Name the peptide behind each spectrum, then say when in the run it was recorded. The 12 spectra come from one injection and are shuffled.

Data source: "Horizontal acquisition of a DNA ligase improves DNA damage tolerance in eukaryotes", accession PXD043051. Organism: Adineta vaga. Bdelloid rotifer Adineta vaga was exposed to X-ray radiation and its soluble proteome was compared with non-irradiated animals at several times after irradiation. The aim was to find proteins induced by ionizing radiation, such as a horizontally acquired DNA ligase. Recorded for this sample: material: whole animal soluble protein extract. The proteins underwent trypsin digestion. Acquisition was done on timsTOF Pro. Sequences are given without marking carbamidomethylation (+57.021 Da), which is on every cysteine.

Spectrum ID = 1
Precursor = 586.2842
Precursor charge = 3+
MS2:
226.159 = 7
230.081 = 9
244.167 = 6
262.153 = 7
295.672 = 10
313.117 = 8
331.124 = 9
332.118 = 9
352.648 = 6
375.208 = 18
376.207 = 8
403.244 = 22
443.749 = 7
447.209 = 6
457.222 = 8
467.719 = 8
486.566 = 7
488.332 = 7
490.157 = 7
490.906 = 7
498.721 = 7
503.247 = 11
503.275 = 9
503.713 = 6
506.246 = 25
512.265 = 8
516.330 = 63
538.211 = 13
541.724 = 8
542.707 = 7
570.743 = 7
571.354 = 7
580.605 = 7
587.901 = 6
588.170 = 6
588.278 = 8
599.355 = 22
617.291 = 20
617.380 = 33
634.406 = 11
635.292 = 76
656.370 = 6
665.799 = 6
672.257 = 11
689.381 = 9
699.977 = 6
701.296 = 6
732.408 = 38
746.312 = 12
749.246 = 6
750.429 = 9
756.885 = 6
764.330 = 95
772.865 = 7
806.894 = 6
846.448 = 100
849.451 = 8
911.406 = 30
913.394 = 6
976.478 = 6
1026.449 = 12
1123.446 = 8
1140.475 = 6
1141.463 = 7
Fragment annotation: 230.081: internal DN, 244.167: y2, 313.117: internal TDN-H2O, 331.124: internal TDN, 375.208: y3, 403.244: b3, 506.246: y4, 516.330: b4, 570.743: y9 2+, 580.605: prec-NH3 3+, 617.380: b5, 635.292: y5, 732.408: b6, 764.330: y6, 846.448: b7, 911.406: y7, 1123.446: y9-NH3, 1140.475: y9
Ranked matches: {"RVFITDNFEEMMPK": "very strong, 99%"}
RT (min): 68.0

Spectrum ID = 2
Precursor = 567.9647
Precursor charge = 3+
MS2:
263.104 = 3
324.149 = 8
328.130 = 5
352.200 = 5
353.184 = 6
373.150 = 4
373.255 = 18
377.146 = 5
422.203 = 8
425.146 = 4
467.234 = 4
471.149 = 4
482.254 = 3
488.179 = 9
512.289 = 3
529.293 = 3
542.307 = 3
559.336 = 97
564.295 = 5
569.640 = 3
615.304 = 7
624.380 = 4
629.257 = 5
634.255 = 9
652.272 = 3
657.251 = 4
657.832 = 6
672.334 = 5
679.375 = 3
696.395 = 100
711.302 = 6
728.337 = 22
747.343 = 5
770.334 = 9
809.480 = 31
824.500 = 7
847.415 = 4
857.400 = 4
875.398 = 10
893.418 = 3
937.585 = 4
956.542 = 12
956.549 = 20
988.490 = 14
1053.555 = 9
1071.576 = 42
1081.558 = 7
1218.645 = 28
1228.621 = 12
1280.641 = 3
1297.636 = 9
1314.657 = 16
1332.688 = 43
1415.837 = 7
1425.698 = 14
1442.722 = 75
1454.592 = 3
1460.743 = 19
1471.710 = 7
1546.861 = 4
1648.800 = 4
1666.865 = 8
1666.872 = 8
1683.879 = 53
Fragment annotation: 263.104: internal FD, 324.149: internal HW, 352.200: b3-H2O, 353.184: b3-NH3, 373.255: y3, 377.146: internal NFD, 542.307: y4-NH3, 559.336: y4, 679.375: y5-NH3, 696.395: y5, 728.337: b6-H2O, 809.480: y6, 875.398: b7-H2O, 893.418: b7, 956.549: y7, 988.490: b8-H2O, 1071.576: y8, 1218.645: y9, 1332.688: y10, 1460.743: y11
Ranked matches: {"QIQNFDFLHWVVR": "very strong, 99%"}
RT (min): 82.6

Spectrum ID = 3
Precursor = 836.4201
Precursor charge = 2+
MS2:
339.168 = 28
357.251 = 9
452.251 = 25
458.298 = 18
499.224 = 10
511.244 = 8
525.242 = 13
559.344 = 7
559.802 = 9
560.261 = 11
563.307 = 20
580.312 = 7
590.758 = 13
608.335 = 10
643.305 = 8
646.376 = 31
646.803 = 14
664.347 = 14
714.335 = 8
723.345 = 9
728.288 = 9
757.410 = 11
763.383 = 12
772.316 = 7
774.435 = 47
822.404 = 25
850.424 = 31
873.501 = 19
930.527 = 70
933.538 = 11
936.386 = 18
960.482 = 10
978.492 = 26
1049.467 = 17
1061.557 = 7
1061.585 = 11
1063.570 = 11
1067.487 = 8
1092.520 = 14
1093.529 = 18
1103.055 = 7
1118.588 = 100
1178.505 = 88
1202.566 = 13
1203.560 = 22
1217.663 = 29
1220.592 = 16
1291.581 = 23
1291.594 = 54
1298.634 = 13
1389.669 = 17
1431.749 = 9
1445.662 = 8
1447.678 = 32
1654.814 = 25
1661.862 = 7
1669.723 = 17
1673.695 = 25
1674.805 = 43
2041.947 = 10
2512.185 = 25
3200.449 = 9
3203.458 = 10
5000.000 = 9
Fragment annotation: 339.168: b3, 452.251: b4, 563.307: y5, 580.312: b5, 664.347: y6, 822.404: b7, 850.424: y7, 960.482: y8-H2O, 978.492: y8, 1092.520: y9, 1093.529: y9 isotope, 1202.566: y10-H2O, 1203.560: y10-NH3, 1220.592: y10
Ranked matches: {"(pyro)-QQVIQNQWTDLTSK": "very strong, 99%"}
RT (min): 69.9

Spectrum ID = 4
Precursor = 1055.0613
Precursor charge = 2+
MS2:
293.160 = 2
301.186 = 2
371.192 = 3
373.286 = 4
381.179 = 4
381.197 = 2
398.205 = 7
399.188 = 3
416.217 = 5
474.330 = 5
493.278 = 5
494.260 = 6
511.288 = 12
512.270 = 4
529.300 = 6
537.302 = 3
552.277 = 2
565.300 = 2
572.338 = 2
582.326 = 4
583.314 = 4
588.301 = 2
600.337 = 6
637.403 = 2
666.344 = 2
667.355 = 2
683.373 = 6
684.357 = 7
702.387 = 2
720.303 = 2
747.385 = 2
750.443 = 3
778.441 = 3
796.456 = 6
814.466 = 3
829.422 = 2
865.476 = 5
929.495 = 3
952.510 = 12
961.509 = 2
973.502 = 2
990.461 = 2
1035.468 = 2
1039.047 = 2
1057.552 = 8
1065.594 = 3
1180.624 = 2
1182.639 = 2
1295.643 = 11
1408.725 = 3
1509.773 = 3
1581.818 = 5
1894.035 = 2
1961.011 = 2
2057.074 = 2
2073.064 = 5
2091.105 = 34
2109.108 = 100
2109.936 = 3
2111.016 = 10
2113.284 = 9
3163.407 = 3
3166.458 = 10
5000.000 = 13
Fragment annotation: 301.186: a3, 373.286: y3, 398.205: b4-H2O, 399.188: b4-NH3, 416.217: b4, 474.330: y4, 511.288: b5-H2O, 512.270: b5-NH3, 529.300: b5, 572.338: a6, 582.326: b6-H2O, 583.314: b6-NH3, 600.337: b6, 637.403: y5, 683.373: b7-H2O, 684.357: b7-NH3, 796.456: b8-H2O, 814.466: b8, 865.476: y7, 929.495: b9, 952.510: y8, 1065.594: y9, 1180.624: y10, 1295.643: y11, 1408.725: y12, 1509.773: y13, 1894.035: y17, 2109.108: prec
Ranked matches: {"QSLSIATLDDLSNNYTLLK": "very strong, 99%"}
RT (min): 85.5

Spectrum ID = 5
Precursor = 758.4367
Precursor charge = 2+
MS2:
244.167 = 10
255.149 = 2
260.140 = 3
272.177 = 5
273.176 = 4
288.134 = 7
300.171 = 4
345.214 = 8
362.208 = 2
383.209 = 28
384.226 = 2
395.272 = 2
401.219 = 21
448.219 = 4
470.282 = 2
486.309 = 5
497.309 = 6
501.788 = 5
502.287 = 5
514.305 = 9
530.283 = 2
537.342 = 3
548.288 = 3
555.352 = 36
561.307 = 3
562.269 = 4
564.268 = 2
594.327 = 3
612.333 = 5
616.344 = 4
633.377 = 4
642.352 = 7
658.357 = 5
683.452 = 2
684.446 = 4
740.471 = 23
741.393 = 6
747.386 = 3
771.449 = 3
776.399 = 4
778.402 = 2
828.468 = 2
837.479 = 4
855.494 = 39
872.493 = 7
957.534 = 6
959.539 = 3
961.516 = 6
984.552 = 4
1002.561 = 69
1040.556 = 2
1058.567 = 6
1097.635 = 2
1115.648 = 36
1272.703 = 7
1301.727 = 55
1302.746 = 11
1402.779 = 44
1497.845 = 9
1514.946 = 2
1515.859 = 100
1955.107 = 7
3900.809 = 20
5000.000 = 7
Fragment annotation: 244.167: y2, 260.140: internal TW-CO, 272.177: internal WL-CO, 288.134: internal TW, 300.171: internal WL, 345.214: y3, 383.209: b3-H2O, 401.219: b3, 448.219: internal FDGK, 486.309: a4, 501.788: y9 2+, 502.287: y9 2+ isotope, 514.305: b4, 537.342: y5-H2O, 548.288: internal TWLF, 555.352: y5, 562.269: internal WLFD, 683.452: y6, 740.471: y7, 776.399: b6, 837.479: y8-H2O, 855.494: y8, 961.516: b8, 984.552: y9-H2O, 1002.561: y9, 1040.556: b9-H2O, 1058.567: b9, 1097.635: y10-H2O, 1115.648: y10, 1272.703: b11, 1301.727: y11, 1402.779: y12, 1515.859: prec
Ranked matches: {"ITWLFDGKPITPK": "very strong, 99%"}
RT (min): 62.0

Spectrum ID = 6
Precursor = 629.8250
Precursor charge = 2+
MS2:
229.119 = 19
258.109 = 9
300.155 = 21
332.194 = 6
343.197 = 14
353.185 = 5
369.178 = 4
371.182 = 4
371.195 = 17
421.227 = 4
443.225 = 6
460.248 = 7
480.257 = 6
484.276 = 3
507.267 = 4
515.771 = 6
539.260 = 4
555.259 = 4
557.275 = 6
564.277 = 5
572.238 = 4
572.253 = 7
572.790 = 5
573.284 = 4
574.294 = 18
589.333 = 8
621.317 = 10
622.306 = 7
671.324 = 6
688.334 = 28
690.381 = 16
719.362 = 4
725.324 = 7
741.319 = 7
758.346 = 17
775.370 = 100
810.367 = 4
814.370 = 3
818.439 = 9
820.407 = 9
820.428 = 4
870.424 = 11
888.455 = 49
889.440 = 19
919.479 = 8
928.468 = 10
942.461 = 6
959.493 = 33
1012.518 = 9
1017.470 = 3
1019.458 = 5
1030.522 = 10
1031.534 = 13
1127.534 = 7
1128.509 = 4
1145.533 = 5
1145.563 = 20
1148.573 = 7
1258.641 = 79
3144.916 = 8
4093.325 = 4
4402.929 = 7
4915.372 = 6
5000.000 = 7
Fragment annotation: 229.119: b2, 258.109: internal DAA, 300.155: b3, 332.194: y3, 343.197: a4, 353.185: b4-H2O, 371.195: b4, 443.225: y4-NH3, 460.248: y4, 480.257: y9 2+, 484.276: b5, 515.771: y10 2+, 557.275: y5-NH3, 564.277: y11-H2O 2+, 573.284: y11 2+, 574.294: y5, 621.317: prec-NH3 2+, 671.324: y6-NH3, 688.334: y6, 758.346: y7-NH3, 775.370: y7, 888.455: y8, 942.461: y9-NH3, 959.493: y9, 1012.518: y10-H2O, 1030.522: y10, 1127.534: y11-H2O, 1128.509: y11-NH3, 1145.563: y11, 1258.641: prec
Ranked matches: {"IDAALSNNQQGK": "very strong, 99%"}
RT (min): 14.8

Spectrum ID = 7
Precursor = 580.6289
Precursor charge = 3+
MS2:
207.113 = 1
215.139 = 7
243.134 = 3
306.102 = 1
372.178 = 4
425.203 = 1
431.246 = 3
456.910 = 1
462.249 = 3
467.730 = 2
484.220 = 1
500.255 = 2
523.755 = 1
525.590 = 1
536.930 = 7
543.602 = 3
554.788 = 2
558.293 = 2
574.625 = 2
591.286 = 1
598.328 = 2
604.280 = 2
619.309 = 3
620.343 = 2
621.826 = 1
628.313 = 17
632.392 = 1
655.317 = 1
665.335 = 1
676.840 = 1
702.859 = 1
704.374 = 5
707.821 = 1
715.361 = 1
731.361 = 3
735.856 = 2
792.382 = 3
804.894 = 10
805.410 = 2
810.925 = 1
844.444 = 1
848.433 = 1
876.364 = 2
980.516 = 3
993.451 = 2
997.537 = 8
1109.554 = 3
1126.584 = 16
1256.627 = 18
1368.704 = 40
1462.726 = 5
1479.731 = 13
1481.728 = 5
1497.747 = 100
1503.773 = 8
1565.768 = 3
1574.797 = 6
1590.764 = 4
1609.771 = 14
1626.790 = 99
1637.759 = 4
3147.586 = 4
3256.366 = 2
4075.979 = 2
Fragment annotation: 215.139: a2, 243.134: b2, 372.178: b3, 456.910: y10 3+, 462.249: y3, 554.788: y8-H2O 2+, 574.625: prec-H2O 3+, 591.286: y4, 619.309: y9-H2O 2+, 628.313: y9 2+, 704.374: y5, 804.894: y12-H2O 2+, 980.516: y7-NH3, 997.537: y7, 1109.554: y8-NH3, 1126.584: y8, 1368.704: y10, 1479.731: y11-H2O, 1497.747: y11, 1565.768: b12, 1609.771: y12-NH3, 1626.790: y12
Ranked matches: {"IEELEEHRIETWR": "very strong, 99%"}
RT (min): 37.7

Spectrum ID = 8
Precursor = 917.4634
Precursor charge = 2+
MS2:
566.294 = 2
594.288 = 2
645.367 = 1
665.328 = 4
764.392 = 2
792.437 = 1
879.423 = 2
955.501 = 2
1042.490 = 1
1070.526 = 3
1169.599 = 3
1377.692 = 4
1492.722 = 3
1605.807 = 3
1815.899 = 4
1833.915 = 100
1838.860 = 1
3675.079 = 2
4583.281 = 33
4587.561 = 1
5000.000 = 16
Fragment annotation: 566.294: a5, 594.288: b5, 645.367: y5, 665.328: b6, 764.392: b7, 792.437: y6, 879.423: b8, 955.501: y7, 1042.490: b9, 1070.526: y8, 1169.599: y9, 1377.692: y11, 1492.722: y12, 1605.807: y13, 1833.915: prec
Ranked matches: {"DIIDHAVDYFTQLQR": "very strong, 99%"}
RT (min): 83.5

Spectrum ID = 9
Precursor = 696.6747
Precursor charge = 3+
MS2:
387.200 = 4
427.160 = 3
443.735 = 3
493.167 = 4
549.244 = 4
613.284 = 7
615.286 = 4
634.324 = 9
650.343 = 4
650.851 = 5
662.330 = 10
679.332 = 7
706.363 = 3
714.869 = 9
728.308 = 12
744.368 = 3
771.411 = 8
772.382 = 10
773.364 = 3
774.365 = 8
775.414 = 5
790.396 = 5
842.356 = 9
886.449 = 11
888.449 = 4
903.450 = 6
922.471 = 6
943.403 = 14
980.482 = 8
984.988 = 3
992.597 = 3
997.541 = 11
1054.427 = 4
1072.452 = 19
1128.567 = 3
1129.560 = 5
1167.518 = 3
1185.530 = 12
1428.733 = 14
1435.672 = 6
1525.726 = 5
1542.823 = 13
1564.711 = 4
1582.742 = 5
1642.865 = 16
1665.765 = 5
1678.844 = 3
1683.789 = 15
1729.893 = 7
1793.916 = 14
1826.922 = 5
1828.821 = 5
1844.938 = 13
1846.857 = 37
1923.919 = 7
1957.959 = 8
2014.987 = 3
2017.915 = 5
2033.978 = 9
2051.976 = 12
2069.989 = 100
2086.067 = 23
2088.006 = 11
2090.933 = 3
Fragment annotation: 387.200: b3-H2O, 549.244: internal YTFH, 613.284: y5, 772.382: b6-H2O, 773.364: b6-NH3, 790.396: b6, 842.356: y7, 886.449: b7-NH3, 943.403: y8, 980.482: y16 2+, 1054.427: y9-H2O, 1072.452: y9, 1128.567: b9-NH3, 1167.518: y10-H2O, 1185.530: y10, 1435.672: y12, 1582.742: y13, 1683.789: y14, 1846.857: y15, 2088.006: prec
Ranked matches: {"QIYTFHIIETDNSEYSK": "very strong, 98%"}
RT (min): 55.5

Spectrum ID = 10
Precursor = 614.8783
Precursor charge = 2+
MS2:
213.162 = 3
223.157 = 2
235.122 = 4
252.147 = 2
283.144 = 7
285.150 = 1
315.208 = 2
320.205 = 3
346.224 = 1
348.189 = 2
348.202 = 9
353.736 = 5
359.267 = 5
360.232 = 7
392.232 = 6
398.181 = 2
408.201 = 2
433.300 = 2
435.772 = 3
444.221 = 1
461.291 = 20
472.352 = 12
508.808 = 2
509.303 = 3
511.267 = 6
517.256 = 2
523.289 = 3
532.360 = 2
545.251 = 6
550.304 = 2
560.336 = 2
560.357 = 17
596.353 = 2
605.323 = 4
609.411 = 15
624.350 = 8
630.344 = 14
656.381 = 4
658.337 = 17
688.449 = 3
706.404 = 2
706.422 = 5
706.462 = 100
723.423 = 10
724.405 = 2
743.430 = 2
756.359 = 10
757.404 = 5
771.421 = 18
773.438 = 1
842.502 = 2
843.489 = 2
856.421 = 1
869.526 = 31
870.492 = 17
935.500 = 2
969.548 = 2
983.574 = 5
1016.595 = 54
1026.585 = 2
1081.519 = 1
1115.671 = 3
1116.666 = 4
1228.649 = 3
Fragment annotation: 213.162: b2, 235.122: internal PH, 348.202: internal PHI, 353.736: y6 2+, 359.267: y3, 360.232: b3, 398.181: internal YPH, 461.291: internal PHIL, 472.352: y4, 508.808: y8 2+, 511.267: internal YPHI, 523.289: b4, 545.251: internal FYPH, 560.357: internal PHILV, 609.411: y5, 706.462: y6, 757.404: b6, 842.502: a7, 869.526: y7, 870.492: b7, 983.574: b8, 1016.595: y8, 1115.671: y9
Ranked matches: {"LVFYPHILVK": "very strong, 99%"}
RT (min): 57.4

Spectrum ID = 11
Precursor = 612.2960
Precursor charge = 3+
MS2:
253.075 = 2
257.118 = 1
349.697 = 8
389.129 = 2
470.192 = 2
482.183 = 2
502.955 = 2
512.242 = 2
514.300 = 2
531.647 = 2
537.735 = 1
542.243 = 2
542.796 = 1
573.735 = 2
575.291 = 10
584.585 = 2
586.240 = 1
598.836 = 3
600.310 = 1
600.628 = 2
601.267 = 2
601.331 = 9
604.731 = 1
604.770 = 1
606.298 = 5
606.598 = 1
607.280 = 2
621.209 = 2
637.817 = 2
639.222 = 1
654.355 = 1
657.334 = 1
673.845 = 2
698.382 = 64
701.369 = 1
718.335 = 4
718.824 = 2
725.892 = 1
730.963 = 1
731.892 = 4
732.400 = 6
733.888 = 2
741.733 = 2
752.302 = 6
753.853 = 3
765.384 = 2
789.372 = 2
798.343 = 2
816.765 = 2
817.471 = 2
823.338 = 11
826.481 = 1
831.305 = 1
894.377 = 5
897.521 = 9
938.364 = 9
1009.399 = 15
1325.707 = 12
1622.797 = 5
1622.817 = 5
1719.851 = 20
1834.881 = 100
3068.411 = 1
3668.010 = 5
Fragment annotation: 349.697: y6 2+, 514.300: y4, 598.836: y11 2+, 601.331: y5, 606.298: prec-H2O 3+, 621.209: b5-H2O, 639.222: b5, 654.355: y12-H2O 2+, 698.382: y6, 731.892: y13 2+, 732.400: y13 2+ isotope, 752.302: b6, 823.338: b7, 826.481: y7, 897.521: y8, 938.364: b8, 1009.399: b9, 1325.707: y12, 1622.797: y14, 1719.851: y15, 1834.881: prec
Ranked matches: {"DPCHELADAKPSEIPR": "very strong, 99%"}
RT (min): 36.7

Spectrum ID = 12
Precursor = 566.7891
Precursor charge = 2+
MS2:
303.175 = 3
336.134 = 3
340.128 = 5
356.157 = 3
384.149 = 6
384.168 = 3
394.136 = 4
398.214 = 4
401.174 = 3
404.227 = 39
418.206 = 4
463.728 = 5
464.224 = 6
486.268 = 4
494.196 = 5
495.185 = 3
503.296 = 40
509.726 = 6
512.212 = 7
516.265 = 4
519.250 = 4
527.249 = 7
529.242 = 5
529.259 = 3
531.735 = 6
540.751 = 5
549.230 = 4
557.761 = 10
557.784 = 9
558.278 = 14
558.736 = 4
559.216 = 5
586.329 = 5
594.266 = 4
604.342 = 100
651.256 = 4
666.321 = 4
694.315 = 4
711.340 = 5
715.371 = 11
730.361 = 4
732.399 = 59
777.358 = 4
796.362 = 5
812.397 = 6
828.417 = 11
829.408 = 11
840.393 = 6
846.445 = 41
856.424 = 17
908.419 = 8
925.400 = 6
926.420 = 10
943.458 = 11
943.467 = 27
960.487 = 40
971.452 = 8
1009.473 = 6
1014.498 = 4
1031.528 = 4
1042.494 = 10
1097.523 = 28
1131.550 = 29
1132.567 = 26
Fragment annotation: 303.175: y2, 384.149: b4-NH3, 401.174: b4, 404.227: y3, 486.268: y4-NH3, 503.296: y4, 512.212: b5-NH3, 516.265: y9 2+, 529.242: b5, 557.784: prec-H2O 2+, 558.278: prec-NH3 2+, 586.329: y5-H2O, 604.342: y5, 711.340: b7-H2O, 715.371: y6-NH3, 732.399: y6, 812.397: b8-H2O, 828.417: y7-H2O, 829.408: y7-NH3, 846.445: y7, 943.458: y8-NH3, 960.487: y8, 1014.498: y9-NH3, 1031.528: y9, 1132.567: prec
Ranked matches: {"TANNQTVTQR": "very strong, 99%"}
RT (min): 2.5